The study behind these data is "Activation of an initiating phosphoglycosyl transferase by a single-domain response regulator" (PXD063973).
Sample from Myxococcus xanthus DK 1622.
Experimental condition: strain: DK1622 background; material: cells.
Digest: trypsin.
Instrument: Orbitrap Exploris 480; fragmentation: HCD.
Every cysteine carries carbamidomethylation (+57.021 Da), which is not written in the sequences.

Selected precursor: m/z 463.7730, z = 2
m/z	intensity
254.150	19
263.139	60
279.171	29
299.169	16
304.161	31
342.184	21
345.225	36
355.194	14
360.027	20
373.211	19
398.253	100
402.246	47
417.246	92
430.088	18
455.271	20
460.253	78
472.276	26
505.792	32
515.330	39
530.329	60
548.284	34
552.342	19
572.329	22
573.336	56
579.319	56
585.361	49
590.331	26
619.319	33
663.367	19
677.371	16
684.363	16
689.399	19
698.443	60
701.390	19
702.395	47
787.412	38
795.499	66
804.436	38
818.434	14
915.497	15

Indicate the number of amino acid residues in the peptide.
Residue count: 8.

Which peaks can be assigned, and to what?
y3 (373.211); y4 (472.276); y5 (585.361); y6 (698.443); y7 (795.499); y7^2+ (398.253); b3 (342.184); b4 (455.271); y3-H2O (355.194); int. PLIVE (552.342)

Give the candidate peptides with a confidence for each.
  MPLIVEPK, almost certain
Looks chimeric with: IRYDAPAKLEPALLER [z=4] - y2 (304.161); y3 (417.246); y4 (530.329); b4 (548.284); b5 (619.319); b7 (787.412)